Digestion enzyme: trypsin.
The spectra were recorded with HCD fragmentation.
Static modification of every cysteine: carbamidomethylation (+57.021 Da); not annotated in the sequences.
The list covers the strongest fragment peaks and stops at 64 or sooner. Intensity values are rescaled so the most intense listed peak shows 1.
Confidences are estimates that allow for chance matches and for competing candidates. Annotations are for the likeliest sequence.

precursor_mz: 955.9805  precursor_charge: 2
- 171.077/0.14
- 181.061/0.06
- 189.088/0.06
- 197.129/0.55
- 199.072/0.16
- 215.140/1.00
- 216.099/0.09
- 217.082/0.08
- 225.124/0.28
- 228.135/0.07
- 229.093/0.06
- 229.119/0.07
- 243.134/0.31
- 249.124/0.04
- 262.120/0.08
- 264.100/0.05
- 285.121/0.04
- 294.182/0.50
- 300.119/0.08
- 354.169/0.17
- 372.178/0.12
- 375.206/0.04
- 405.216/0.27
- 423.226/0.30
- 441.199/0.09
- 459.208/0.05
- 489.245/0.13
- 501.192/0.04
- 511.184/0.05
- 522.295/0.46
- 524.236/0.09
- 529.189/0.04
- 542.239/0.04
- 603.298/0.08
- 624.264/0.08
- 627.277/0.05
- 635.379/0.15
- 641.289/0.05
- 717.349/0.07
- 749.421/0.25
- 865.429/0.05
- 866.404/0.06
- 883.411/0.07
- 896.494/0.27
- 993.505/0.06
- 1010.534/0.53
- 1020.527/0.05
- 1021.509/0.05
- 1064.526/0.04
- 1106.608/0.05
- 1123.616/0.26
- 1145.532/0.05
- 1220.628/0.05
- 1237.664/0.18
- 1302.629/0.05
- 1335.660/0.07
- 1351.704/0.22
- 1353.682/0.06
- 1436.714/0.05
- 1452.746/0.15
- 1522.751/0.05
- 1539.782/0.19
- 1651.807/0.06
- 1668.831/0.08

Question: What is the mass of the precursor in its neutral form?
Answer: Neutral mass = 2 × (m/z − 1.00728) = 1909.946 Da.

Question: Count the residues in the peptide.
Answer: The peptide is 16 residues long.

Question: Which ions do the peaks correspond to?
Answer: 294.182 -> y2 +FK; 423.226 -> y3 +E; 522.295 -> y4 +V; 635.379 -> y5 +I; 749.421 -> y6 +N; 896.494 -> y7 +F; 1010.534 -> y8 +N; 1123.616 -> y9 +L; 1237.664 -> y10 +N; 1351.704 -> y11 +N; 1452.746 -> y12 +T; 1539.782 -> y13 +S; 1668.831 -> y14 +E; 243.134 -> b2 +EI; 372.178 -> b3 +E; 459.208 -> b4 +S; 405.216 -> y3-H2O; 993.505 -> y8-NH3; 1220.628 -> y10-NH3; 1522.751 -> y13-NH3; 1651.807 -> y14-NH3; 225.124 -> b2-H2O; 354.169 -> b3-H2O; 441.199 -> b4-H2O; 883.411 -> b8-H2O; 215.140 -> a2; 171.077 -> int. ST-H2O; 189.088 -> int. ST; 199.072 -> int. ES-H2O; 216.099 -> int. TN; 217.082 -> int. ES; 228.135 -> int. NL; 229.093 -> int. NN; 229.119 -> int. VE; 262.120 -> int. NF; 375.206 -> int. LNF; 489.245 -> int. NLNF

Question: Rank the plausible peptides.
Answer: EIESTNNLNFNIVEFK
How sure: 99%
Lower-ranked matches: -

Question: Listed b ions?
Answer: b2, b3 and b4.

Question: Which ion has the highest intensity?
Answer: You are looking at a2 at m/z 215.140, which corresponds to the first 2 residues (EI), charge 1+, minus CO.

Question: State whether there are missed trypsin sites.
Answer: No missed cleavages.

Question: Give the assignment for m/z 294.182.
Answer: m/z 294.182: y2, the last 2 residues (FK), charge 1+.